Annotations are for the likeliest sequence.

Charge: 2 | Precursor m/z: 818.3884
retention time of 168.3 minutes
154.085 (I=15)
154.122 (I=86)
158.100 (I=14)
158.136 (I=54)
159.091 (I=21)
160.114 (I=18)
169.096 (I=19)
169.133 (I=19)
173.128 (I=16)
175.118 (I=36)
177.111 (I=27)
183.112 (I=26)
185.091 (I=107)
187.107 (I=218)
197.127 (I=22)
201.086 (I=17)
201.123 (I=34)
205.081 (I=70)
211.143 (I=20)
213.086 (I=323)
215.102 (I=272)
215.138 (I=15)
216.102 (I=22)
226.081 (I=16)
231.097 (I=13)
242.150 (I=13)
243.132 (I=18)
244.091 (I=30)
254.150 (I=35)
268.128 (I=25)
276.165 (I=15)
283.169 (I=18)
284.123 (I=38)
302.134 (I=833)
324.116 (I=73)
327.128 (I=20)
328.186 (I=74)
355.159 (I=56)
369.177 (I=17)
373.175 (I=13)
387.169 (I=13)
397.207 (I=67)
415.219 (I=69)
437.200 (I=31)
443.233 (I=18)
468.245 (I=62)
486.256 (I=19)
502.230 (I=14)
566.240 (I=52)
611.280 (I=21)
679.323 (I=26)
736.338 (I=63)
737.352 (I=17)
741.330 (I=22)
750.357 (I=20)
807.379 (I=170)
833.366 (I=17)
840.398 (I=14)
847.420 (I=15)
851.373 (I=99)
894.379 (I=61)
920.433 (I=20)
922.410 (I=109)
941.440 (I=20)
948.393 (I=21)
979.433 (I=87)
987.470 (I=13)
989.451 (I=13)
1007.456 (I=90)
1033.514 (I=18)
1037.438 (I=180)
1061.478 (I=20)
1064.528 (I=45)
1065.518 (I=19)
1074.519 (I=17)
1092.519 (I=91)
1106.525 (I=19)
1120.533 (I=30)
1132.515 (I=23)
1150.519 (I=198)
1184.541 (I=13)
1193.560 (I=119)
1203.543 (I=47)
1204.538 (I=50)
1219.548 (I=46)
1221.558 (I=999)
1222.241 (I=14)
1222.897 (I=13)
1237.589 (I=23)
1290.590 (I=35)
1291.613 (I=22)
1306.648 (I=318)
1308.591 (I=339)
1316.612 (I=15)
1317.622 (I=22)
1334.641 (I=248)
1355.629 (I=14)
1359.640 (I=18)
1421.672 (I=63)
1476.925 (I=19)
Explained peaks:
205.08 → y2 +DA
302.13 → y3 +P
566.24 → y5 +E(na)I
679.32 → y6 +I
750.36 → y7 +A
807.38 → y8 +G
922.41 → y9 +D
1037.44 → y10 +D
1150.52 → y11 +I
1308.59 → y13 +SA
1421.67 → y14 +I
215.10 → b2 +DV
328.19 → b3 +I
415.22 → b4 +S
486.26 → b5 +A
1221.56 → b12
1334.64 → b13 +I
284.12 → y3-H2O
1132.52 → y11-H2O
1290.59 → y13-H2O
397.21 → b4-H2O
468.25 → b5-H2O
1203.54 → b12-H2O
187.11 → a2
1193.56 → a12
1306.65 → a13
173.13 → IS-CO internal
183.11 → IS-H2O internal
185.09 → PD-CO internal
201.12 → IS internal
211.14 → IP internal
213.09 → PD internal
242.15 → GAI internal
244.09 → DGA internal
1204.54 → b12-H2O M+1
Matches:
- DVISAIDDGAIEIPDA and a sodium ion in place of a proton (+21.982 Da), position not fixed by the fragments | highly likely, 90%

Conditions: The sample material stems from Chlamydomonas reinhardtii. Recorded for this sample: material: cells; extract: N-terminal peptides enriched by strong cation exchange; mix: wild type (light label) and metacaspase mutant (heavy label). For digestion, trypsin was used. The fragmentation method was HCD, and the measurements were made on Q Exactive HF.